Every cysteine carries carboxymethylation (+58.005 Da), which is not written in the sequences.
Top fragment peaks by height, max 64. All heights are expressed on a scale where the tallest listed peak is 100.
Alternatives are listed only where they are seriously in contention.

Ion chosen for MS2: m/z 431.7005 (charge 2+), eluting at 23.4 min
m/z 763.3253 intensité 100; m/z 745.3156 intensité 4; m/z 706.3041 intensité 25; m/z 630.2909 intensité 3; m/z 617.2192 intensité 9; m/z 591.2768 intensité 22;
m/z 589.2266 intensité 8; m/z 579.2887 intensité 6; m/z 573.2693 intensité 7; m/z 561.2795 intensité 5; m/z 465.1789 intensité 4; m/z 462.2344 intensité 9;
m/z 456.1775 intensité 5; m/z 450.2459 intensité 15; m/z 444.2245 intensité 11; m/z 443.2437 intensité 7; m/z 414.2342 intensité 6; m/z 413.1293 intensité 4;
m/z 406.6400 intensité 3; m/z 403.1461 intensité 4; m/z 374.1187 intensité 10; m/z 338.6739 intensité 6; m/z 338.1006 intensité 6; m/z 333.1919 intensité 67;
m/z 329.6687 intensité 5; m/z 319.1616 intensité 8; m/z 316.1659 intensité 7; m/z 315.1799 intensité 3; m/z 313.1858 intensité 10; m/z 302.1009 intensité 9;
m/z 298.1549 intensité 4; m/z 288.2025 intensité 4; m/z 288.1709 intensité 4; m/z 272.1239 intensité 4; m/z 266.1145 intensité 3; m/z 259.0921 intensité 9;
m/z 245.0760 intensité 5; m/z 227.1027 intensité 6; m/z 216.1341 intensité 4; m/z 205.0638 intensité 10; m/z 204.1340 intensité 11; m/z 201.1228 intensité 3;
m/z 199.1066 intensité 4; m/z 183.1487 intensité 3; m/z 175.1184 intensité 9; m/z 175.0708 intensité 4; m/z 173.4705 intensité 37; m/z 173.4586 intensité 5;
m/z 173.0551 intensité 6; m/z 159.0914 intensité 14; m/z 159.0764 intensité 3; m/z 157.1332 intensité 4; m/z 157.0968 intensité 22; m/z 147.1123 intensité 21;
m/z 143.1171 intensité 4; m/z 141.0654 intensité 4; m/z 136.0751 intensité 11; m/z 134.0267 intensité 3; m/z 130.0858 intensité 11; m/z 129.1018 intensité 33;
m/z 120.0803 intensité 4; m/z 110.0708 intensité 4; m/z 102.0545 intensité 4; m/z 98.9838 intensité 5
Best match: VGDEEWK
How sure: very strong, 99%
Modifications: none; Precursor error: -0.5 ppm; Intensity explained: 59%
Peak annotations:
m/z 763.3253 intensité 100 (y6); m/z 745.3156 intensité 4 (y6-18); m/z 706.3041 intensité 25 (y5); m/z 630.2909 intensité 3 (unassigned); m/z 617.2192 intensité 9 (unassigned); m/z 591.2768 intensité 22 (y4);
m/z 589.2266 intensité 8 (unassigned); m/z 579.2887 intensité 6 (unassigned); m/z 573.2693 intensité 7 (y4-18); m/z 561.2795 intensité 5 (unassigned); m/z 465.1789 intensité 4 (unassigned); m/z 462.2344 intensité 9 (y3);
m/z 456.1775 intensité 5 (unassigned); m/z 450.2459 intensité 15 (unassigned); m/z 444.2245 intensité 11 (y3-18); m/z 443.2437 intensité 7 (unassigned); m/z 414.2342 intensité 6 (unassigned); m/z 413.1293 intensité 4 (unassigned);
m/z 406.6400 intensité 3 (unassigned); m/z 403.1461 intensité 4 (unassigned); m/z 374.1187 intensité 10 (int(DEE)); m/z 338.6739 intensité 6 (unassigned); m/z 338.1006 intensité 6 (unassigned); m/z 333.1919 intensité 67 (y2);
m/z 329.6687 intensité 5 (unassigned); m/z 319.1616 intensité 8 (unassigned); m/z 316.1659 intensité 7 (y2-17); m/z 315.1799 intensité 3 (y2-18); m/z 313.1858 intensité 10 (unassigned); m/z 302.1009 intensité 9 (unassigned);
m/z 298.1549 intensité 4 (unassigned); m/z 288.2025 intensité 4 (unassigned); m/z 288.1709 intensité 4 (unassigned); m/z 272.1239 intensité 4 (b3); m/z 266.1145 intensité 3 (unassigned); m/z 259.0921 intensité 9 (int(EE));
m/z 245.0760 intensité 5 (int(DE)); m/z 227.1027 intensité 6 (unassigned); m/z 216.1341 intensité 4 (unassigned); m/z 205.0638 intensité 10 (unassigned); m/z 204.1340 intensité 11 (unassigned); m/z 201.1228 intensité 3 (unassigned);
m/z 199.1066 intensité 4 (unassigned); m/z 183.1487 intensité 3 (unassigned); m/z 175.1184 intensité 9 (unassigned); m/z 175.0708 intensité 4 (unassigned); m/z 173.4705 intensité 37 (unassigned); m/z 173.4586 intensité 5 (unassigned);
m/z 173.0551 intensité 6 (int(GD)); m/z 159.0914 intensité 14 (immonium W); m/z 159.0764 intensité 3 (unassigned); m/z 157.1332 intensité 4 (unassigned); m/z 157.0968 intensité 22 (b2); m/z 147.1123 intensité 21 (y1);
m/z 143.1171 intensité 4 (unassigned); m/z 141.0654 intensité 4 (unassigned); m/z 136.0751 intensité 11 (unassigned); m/z 134.0267 intensité 3 (unassigned); m/z 130.0858 intensité 11 (y1-17); m/z 129.1018 intensité 33 (a2);
m/z 120.0803 intensité 4 (unassigned); m/z 110.0708 intensité 4 (unassigned); m/z 102.0545 intensité 4 (immonium E); m/z 98.9838 intensité 5 (unassigned)

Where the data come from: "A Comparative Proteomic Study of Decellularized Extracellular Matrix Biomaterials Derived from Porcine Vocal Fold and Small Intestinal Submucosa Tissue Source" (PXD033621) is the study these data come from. The sample was prepared from Sus scrofa. Experimental condition: material: vocal fold; treatment: decellularized. The proteins had been digested by trypsin. These spectra were measured on Orbitrap Fusion.